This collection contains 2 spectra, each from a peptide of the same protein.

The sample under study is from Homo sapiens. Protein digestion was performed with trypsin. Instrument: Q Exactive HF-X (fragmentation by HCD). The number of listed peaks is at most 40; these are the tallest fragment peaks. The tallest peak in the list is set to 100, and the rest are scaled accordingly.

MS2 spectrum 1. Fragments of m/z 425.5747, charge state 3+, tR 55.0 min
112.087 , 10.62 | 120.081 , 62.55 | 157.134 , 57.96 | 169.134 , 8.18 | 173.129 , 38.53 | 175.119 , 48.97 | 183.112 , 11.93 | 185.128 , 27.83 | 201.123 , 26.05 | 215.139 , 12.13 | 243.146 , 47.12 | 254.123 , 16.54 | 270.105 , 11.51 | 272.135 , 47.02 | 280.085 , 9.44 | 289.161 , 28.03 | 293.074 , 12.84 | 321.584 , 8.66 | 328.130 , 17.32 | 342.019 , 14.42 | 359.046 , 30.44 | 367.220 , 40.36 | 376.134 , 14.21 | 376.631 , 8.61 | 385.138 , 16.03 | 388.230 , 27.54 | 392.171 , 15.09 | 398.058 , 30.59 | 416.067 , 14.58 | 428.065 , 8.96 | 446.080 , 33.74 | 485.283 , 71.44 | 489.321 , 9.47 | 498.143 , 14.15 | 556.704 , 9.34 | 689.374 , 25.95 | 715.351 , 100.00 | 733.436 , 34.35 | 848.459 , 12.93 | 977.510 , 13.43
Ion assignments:
175.119: y1 +R
489.321: y4 +SVK
733.436: y6 +PF
367.220: y6++
848.459: y7 +D
977.510: y8 +E
185.128: b2 +IA
157.134: a2
112.087: immonium R-NH3
120.081: immonium F
Best candidate: IAIEDPFSVKR - high, 99%

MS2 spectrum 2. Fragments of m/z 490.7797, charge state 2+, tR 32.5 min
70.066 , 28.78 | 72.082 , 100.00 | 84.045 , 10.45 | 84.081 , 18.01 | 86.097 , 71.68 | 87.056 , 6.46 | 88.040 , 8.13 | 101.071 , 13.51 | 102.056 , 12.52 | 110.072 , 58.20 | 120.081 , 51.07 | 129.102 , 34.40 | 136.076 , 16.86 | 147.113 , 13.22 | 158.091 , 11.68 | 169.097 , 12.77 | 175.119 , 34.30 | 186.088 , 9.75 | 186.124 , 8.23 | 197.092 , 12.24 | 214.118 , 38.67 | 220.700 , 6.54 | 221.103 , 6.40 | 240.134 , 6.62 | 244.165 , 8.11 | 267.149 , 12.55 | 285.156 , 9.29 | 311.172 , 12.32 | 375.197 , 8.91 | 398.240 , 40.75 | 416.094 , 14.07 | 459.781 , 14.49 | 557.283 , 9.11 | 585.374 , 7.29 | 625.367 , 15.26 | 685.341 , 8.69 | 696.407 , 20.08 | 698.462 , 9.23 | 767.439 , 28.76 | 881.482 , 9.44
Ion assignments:
147.113: y1 +K
244.165: y2 +P
398.240: y4 +PG
625.367: y6 +NL
696.407: y7 +A
767.439: y8 +A
881.482: y9 +N
214.118: b2 +VN
285.156: b3 +A
129.102: y1-H2O
197.092: b2-NH3
267.149: b3-H2O
186.124: a2
158.091: int(NA-CO)
186.088: int(NA)
70.066: immonium P
72.082: immonium V
84.081: immonium K-NH3
86.097: immonium L/I
87.056: immonium N
Best candidate: VNAANLPGPK - high, 99%

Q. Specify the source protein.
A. Terminal uridylyltransferase 4 (TUT4, Q5TAX3).